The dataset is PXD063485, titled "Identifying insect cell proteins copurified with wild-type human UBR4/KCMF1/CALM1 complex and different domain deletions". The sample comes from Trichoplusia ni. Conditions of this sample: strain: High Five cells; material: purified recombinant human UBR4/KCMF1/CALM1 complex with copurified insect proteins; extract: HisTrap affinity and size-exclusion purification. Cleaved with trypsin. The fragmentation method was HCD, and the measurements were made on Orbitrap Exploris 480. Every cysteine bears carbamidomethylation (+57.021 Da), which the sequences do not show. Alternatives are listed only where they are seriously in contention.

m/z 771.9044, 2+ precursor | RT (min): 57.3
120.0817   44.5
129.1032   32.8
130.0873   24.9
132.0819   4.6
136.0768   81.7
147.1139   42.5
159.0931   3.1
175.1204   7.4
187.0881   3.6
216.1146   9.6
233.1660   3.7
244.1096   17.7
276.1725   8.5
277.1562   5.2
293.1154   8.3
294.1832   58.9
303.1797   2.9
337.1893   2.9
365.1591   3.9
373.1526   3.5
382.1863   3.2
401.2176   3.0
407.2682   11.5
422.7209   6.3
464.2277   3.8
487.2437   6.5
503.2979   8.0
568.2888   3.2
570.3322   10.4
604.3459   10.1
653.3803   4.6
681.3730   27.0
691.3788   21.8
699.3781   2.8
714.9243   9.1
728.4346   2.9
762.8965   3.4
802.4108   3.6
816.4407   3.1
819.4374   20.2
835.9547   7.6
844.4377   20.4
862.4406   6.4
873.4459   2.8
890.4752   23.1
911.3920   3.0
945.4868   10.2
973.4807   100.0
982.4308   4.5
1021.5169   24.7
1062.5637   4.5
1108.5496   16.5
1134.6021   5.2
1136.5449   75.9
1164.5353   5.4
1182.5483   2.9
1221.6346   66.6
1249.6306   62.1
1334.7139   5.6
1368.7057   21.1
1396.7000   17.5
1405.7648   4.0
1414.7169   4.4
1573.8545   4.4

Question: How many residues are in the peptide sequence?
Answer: A total of 12 residues.

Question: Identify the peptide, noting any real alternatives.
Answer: [Gln->pyro-Glu]-QNRVSIYEYLFK, probability 0.99

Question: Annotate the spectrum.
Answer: 973.48 b8, 136.08 Imm-Y, 1136.54 b9, 1221.63 a10, 1249.63 b10, 294.18 y2, 120.08 Imm-F, 147.11 y1, 129.10 y1-H2O, 681.37 b6, 130.09 y1-NH3, 1368.71 a11, 844.44 b7, 1396.70 b11, 1108.55 a9, 407.27 y3, 570.33 y4, 945.49 a8, 276.17 y2-H2O, 293.12 internal YE, 487.24 b8^2, 862.44 y6, 422.72 b7^2, 277.16 y2-NH3, 653.38 a6, 1062.56 y8, 365.16 b3-NH3, 464.23 b4-NH3, 762.90 precursor-H2O^2, 568.29 b5, 382.19 b3, 816.44 a7, 699.38 y5

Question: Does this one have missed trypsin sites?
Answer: The peptide has 1, after R3.

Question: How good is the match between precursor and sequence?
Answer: Since the calculated m/z is 771.9012, the error works out to +4.2 ppm.